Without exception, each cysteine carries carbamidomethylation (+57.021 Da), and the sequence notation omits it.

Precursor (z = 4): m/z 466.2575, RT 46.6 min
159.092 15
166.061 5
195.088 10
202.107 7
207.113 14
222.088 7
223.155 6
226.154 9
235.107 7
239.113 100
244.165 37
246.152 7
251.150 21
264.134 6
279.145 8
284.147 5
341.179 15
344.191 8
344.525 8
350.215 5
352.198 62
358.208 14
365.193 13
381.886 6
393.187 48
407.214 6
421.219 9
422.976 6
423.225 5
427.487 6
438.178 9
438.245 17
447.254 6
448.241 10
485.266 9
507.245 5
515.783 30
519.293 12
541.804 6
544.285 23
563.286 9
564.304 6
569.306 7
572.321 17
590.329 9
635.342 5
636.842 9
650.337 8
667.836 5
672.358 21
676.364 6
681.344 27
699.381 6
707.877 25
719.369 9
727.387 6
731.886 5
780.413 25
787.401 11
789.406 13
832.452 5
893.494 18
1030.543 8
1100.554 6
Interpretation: GVKYAAELHLVHWNPK (99%)
Modified residues: none
Calculated mass: 1860.9999 Da
Precursor error: +0.5 ppm
Bond coverage: 13 of 15
Neutral mass: 1861.001 Da
Identified fragments: 244.165: y2; 358.208: y3; 544.285: y4; 681.344: y5; 341.179: y5++; 780.413: y6; 893.494: y7; 447.254: y7++; 1030.543: y8; 515.783: y8++; 344.191: y8+++; 572.321: y9++; 381.886: y9+++; 636.842: y10++; 672.358: y11++; 707.877: y12++; 789.406: y13++; 569.306: y14+++; 519.293: b5; 590.329: b6; 719.369: b7; 832.452: b8; 485.266: b9++; 541.804: b10++; 226.154: y2-H2O; 264.134: y4-NH3++; 699.381: y12-NH3++; 251.150: b5-H2O++; 207.113: int(YA-CO); 235.107: int(YA); 350.215: int(HLV); 159.092: immonium W; 344.525: y8+++ isotope

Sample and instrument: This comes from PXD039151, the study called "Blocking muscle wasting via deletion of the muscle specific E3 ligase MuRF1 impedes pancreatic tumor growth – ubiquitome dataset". The sample was obtained from Mus musculus. Tibialis anterior muscles pooled per group (3-6 mice), proteins extracted and trypsin digested, diGly (K-ε-GG) peptides enriched with the PTMScan Ubiquitin Remnant Motif kit, LC-MS/MS on Orbitrap Fusion Lumos. Recorded for this sample: material: tibialis anterior muscle (pooled); extract: diGly (K-ε-GG) ubiquitin remnant peptide enrichment. Proteolytic enzyme: trypsin. Note that the data were acquired on Orbitrap Fusion Lumos with HCD fragmentation.